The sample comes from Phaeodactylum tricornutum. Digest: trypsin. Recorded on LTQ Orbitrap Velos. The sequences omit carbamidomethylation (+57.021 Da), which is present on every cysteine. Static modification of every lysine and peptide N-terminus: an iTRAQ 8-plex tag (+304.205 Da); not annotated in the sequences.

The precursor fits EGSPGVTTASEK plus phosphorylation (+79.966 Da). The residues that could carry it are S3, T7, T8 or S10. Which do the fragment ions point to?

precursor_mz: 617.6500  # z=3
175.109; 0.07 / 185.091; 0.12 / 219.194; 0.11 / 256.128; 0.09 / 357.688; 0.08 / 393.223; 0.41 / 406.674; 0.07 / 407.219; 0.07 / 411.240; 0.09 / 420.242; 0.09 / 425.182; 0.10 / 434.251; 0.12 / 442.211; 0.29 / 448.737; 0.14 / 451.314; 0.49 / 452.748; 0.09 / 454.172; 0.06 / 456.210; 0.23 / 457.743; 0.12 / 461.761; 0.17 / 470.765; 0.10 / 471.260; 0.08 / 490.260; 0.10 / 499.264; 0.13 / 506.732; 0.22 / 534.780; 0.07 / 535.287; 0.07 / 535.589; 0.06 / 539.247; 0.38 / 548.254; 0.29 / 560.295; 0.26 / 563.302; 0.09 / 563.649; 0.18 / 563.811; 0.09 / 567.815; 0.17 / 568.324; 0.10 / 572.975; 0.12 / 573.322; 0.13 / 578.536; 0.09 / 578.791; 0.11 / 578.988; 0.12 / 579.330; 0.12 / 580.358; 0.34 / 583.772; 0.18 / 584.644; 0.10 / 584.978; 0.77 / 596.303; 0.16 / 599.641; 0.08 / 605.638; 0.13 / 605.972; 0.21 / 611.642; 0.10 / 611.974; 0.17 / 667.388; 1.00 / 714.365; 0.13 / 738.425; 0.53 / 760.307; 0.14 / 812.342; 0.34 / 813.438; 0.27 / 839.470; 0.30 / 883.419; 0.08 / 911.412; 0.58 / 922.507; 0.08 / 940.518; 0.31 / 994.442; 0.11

S3 bears the modification, and the peptide is EGS(ph)PGVTTASEK. Placement on S3 fits b(5) at 812.342, b(6) at 911.412 and y(6) at 940.518; placement on T7 does not. The observation of b(5) at 812.342, b(6) at 911.412 and y(6) at 940.518 is consistent with S3 and inconsistent with T8. Checked against y(3) at 667.388, y(4) at 738.425 and b(6) at 911.412: S3 fits, no fit for S10.

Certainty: 0.99
Peaks accounted for: 451.314 is y(1); 580.358 is y(2); 667.388 is y(3); 738.425 is y(4); 839.470 is y(5); 420.242 is y(5)^2+; 940.518 is y(6); 470.765 is y(6)^2+; 434.251 is b(1); 812.342 is b(5); 911.412 is b(6); 411.240 is y(5)-H2O^2+; 922.507 is y(6)-H2O; 461.761 is y(6)-H2O^2+; 560.295 is b(3)-H3PO4; 714.365 is b(5)-H3PO4; 813.438 is b(6)-H3PO4; 994.442 is b(7)-H2O; 883.419 is a(6); 611.642 is prec-H2O^3+; 611.974 is prec-NH3^3+